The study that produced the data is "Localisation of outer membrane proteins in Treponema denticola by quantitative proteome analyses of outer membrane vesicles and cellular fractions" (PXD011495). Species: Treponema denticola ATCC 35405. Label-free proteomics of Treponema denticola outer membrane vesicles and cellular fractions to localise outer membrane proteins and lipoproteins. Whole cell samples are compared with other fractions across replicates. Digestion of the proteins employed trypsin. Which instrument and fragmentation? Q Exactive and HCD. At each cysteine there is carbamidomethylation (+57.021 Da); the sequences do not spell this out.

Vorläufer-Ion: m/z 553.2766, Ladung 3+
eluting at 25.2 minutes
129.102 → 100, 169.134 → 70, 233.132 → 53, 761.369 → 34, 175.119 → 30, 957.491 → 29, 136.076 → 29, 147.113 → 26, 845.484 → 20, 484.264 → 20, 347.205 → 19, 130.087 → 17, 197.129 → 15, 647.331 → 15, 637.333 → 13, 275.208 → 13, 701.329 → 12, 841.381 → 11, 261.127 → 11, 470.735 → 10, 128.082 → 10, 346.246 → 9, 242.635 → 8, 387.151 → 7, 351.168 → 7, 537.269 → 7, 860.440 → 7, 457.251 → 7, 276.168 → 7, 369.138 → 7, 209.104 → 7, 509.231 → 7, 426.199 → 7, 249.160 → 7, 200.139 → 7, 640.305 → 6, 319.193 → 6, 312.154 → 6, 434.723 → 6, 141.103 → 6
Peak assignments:
ion	m/z
y1 +R	175.119
y2 +T	276.168
y3 +A	347.205
y4 +H	484.264
y4^2	242.635
y5 +Y	647.331
y6 +N	761.369
y7 +V	860.440
y8 +P	957.491
b6	701.329
b6^2	351.168
y8-NH3^2	470.735
b5-NH3	537.269
b6-CH4SO	637.333
int PVD	312.154
int PVDN	426.199
Y immonium	136.076
Peptide: KPVDNM(ox)PVNYHATR
Reliability: 0.99
Mods: oxidation on M6 | Elemental formula: C71H112N22O22S | Share of listed intensity explained: 38% | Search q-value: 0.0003 | Protein's organism: Treponema denticola | Order not fixed by the main ion series: K1-M6